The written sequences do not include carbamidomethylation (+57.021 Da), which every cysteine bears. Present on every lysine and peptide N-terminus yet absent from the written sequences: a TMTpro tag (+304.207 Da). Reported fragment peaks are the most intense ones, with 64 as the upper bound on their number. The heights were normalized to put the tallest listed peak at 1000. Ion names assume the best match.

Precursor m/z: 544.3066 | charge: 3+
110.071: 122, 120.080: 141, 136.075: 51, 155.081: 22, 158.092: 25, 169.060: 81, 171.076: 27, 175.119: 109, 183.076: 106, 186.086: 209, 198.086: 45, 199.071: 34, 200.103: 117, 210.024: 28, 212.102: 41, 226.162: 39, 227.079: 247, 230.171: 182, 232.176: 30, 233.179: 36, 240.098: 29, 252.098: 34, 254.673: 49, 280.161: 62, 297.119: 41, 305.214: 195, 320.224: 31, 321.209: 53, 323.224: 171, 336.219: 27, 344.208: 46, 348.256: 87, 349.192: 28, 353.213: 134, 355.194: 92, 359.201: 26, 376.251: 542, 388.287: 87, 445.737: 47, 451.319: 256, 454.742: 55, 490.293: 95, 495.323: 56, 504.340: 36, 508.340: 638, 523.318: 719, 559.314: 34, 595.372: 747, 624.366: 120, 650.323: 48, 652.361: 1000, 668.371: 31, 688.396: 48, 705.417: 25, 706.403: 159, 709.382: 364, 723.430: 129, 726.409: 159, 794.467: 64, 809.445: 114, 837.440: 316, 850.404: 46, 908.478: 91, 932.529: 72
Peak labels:
  451.319 y1 +K
  226.162 y1++
  508.340 y2 +G
  254.673 y2++
  595.372 y3 +S
  723.430 y4 +Q
  794.467 y5 +A
  376.251 b1 +A
  523.318 b2 +F
  652.361 b3 +E
  709.382 b4 +G
  837.440 b5 +Q
  908.478 b6 +A
  705.417 y4-H2O
  706.403 y4-NH3
  353.213 y4-H2O++
  348.256 a1
  495.323 a2
  624.366 a3
  809.445 a5
  158.092 internal GQ-CO
  186.086 internal GQ
  200.103 internal QA
  120.080 imm F
  305.214 cleaved tag
First choice: AFEGQAQSGK (confidence 99%)
Modified residues: only the fixed ones; Monoisotopic mass: 1629.8972 Da; Mass error: +0.5 ppm; Explained intensity: 71%; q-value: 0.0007; Source protein: Solute carrier family 2, facilitated glucose transporter member 3 (Slc2a3, A0A0G2JVB0); Protein positions: 466-475; Precursor neutral mass: 1629.898 Da

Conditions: Organism: Rattus norvegicus. Sample conditions: material: primary neurons. Digestion: trypsin. For these measurements the instrument was Orbitrap Exploris 480. Processing: isotope clusters collapsed and converted to charge 1; other peaks left as measured.